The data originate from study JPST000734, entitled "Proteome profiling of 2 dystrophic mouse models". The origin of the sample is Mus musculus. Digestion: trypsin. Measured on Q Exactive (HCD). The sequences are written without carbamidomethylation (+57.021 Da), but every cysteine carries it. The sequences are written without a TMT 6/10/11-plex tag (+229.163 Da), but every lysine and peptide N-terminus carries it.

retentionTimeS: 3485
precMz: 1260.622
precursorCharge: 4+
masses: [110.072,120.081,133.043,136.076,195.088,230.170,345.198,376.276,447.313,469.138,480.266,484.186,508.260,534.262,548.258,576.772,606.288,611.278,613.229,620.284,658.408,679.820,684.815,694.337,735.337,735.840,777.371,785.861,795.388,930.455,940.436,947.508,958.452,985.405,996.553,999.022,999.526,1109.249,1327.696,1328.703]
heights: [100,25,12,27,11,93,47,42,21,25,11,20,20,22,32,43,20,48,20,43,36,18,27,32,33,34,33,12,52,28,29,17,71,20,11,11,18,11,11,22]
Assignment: DYWTYHGSFTTPPCEECIVWLLLKEPM[Oxidation]TVSSDQM[Oxidation]AK (90%)
Molecular formula: C218[13C]12H347N48[15N]3O67S4
Intensity explained: 83%
Backbone bonds with an ion: 10 of 35
Source protein: Carbonic anhydrase 3 (Ca3, P16015)
Protein positions: 189-224
Organism: Mus musculus
What each peak is: 110.072 immonium H | 120.081 immonium F | 133.043 immonium C(cam) | 136.076 immonium Y | 195.088 int(HG) | 230.170 intact tag | 345.198 b1 | 376.276 y1 | 447.313 y2 | 480.266 a2 | 484.186 int(PPCE) | 508.260 b2 | 548.258 b6(2+) | 576.772 b7(2+) | 611.278 b8-H2O(2+) | 613.229 int(PPCEE) | 620.284 b8(2+) | 658.408 y4-CH4SO | 684.815 b9-H2O(2+) | 694.337 b3 | 735.337 b10-H2O(2+) | 735.840 b10-H2O(2+) isotope | 777.371 b4-H2O | 785.861 b11-H2O(2+) | 795.388 b4 | 930.455 a5 | 940.436 b5-H2O | 958.452 b5